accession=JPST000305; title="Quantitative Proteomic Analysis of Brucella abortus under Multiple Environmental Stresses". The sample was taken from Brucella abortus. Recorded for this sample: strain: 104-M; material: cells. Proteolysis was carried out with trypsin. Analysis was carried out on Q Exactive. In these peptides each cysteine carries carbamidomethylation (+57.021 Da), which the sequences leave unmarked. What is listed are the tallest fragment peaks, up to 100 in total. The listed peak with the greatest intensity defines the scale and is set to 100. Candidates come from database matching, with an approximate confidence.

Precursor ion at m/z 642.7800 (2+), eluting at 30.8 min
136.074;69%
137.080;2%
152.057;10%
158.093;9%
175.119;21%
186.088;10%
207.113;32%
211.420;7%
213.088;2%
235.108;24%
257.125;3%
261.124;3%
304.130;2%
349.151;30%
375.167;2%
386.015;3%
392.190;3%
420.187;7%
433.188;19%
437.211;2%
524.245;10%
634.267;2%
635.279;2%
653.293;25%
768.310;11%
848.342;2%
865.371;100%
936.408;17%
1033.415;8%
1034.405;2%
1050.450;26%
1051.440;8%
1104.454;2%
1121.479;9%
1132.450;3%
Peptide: YANAPDESFDR
Confidence in the match: confident
Molecular formula: C55H77N15O21 | Intensity explained: 92% | Bonds covered: 9 of 10 | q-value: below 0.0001 | Source protein: PepS, aminopeptidase (pepS, Q57AB6) | Residues: 76-86 | Organism: Brucella abortus | Observed mass: 1283.545 Da
Ion assignments:
136.074 → imm Y
158.093 → y(1)-NH3
175.119 → y(1)
186.088 → int AN
207.113 → a(2)
213.088 → int PD
235.108 → b(2)
257.125 → int ANA
349.151 → b(3)
392.190 → a(4)
420.187 → b(4)
433.188 → y(7)++
437.211 → y(3)
524.245 → y(4)
634.267 → precursor-NH3++
635.279 → y(5)-H2O
653.293 → y(5)
768.310 → y(6)
848.342 → b(8)
865.371 → y(7)
936.408 → y(8)
1033.415 → y(9)-NH3
1050.450 → y(9)
1104.454 → y(10)-NH3
1121.479 → y(10)